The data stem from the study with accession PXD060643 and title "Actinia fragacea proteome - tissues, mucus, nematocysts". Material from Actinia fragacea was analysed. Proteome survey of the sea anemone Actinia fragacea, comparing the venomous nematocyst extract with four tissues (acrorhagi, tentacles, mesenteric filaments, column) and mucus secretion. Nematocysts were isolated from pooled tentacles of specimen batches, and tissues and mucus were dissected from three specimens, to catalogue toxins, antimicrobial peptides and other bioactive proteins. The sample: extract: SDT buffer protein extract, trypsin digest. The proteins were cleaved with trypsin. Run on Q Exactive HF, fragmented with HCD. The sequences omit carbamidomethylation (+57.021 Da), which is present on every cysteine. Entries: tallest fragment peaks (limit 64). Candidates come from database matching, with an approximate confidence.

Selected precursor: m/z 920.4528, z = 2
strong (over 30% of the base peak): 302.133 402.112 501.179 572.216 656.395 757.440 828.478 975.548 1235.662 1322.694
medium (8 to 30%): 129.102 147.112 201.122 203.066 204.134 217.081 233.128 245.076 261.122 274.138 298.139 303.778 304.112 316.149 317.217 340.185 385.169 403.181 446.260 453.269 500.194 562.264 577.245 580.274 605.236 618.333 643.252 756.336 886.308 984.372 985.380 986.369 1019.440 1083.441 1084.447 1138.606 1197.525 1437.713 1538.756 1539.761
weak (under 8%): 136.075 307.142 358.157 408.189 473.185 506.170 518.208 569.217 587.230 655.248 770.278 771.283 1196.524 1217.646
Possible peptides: no confident match
Measured neutral mass: 1838.891 Da